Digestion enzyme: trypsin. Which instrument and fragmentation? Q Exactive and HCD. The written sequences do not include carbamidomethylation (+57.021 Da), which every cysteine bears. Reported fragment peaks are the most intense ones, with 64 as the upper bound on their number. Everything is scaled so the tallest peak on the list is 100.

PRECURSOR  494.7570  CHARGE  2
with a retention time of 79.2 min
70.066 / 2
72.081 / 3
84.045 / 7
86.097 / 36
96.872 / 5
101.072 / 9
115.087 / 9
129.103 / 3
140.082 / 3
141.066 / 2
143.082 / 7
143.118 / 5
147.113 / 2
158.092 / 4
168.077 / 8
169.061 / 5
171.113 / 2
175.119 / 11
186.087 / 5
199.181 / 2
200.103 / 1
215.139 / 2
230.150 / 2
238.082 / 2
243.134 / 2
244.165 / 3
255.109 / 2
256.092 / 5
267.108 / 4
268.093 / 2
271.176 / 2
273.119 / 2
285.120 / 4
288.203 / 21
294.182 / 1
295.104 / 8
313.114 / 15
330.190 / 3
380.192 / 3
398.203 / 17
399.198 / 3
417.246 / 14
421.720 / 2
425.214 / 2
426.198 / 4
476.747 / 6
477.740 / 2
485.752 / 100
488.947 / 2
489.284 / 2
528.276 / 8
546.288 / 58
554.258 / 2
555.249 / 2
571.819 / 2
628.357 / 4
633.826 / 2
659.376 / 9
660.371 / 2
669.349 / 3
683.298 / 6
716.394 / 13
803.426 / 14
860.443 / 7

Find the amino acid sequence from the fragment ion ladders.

Precursor m/z = 494.7570, charge = 2+, neutral mass = 987.499 Da.

The y series is read from the C-terminus and starts from water plus a proton (19.018):
y1 175.119: +156.101 = R
y2 288.203: +113.084 = L/I
y3 417.246: +129.043 = E
y4 546.288: +129.042 = E
y5 659.376: +113.088 = L/I
y6 716.394: +57.018 = G
y7 803.426: +87.032 = S
y8 860.443: +57.017 = G
What is left from the last y ion to MH+: 128.06 = Q

The b-ion series, read from the N-terminus, with a start of 1.007 (one proton):
b2 186.087: +185.080 = a gap that could be A + N, or G + Q
b3 273.119: +87.032 = S

The match is QGSGIEELR (calculated mass 987.499 Da). Telling L from I takes more than these masses.

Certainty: 0.99
Assignments:
  175.12 y1
  288.20 y2
  417.25 y3
  546.29 y4
  659.38 y5
  330.19 y5^2
  716.39 y6
  803.43 y7
  860.44 y8
  186.09 b2
  273.12 b3
  271.18 y2-17
  528.28 y4-18
  421.72 y8-18^2
  168.08 b2-18
  169.06 b2-17
  255.11 b3-18
  256.09 b3-17
  313.11 b4-17
  425.21 b5-18
  426.20 b5-17
  554.26 b6-18
  683.30 b7-18
  101.07 a1
  158.09 a2
  485.75 p-18^2
  143.12 GI-28 internal
  171.11 GI internal
  215.14 IE-28 internal
  243.13 IE internal
  84.05 imm(E-18)
  86.10 imm(L/I)